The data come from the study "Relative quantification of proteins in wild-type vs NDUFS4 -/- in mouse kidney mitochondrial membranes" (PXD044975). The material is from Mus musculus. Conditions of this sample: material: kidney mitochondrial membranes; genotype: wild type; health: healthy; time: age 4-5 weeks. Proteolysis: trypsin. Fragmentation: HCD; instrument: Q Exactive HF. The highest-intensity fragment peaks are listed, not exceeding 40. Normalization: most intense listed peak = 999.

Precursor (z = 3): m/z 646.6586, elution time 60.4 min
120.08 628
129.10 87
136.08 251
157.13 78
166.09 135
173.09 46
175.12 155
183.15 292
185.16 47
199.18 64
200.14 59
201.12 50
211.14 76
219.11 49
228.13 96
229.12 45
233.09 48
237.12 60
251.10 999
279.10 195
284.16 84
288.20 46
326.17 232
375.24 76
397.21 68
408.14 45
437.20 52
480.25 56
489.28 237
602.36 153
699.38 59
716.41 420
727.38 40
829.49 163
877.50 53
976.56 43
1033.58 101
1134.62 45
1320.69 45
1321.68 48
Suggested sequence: DYEPIDATGFININSLR
Confidence in the match: 0.99
Close rivals: none close
Modifications: none
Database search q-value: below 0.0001
Species: Mus musculus
Precursor neutral mass: 1936.954 Da
Matched peaks:
120.08  imm F
136.08  imm Y
173.09  internal-AT
175.12  y1
183.15  internal-PI-CO
200.14  internal-IN-CO
201.12  internal-SL
211.14  internal-PI
228.13  internal-IN
229.12  internal-ID
251.10  a2
279.10  b2
288.20  y2
326.17  internal-PID
375.24  y3
397.21  internal-PIDA
408.14  b3
489.28  y4
602.36  y5
699.38  y6-NH3
716.41  y6
829.49  y7
976.56  y8
1033.58  y9
1134.62  y10
1320.69  y12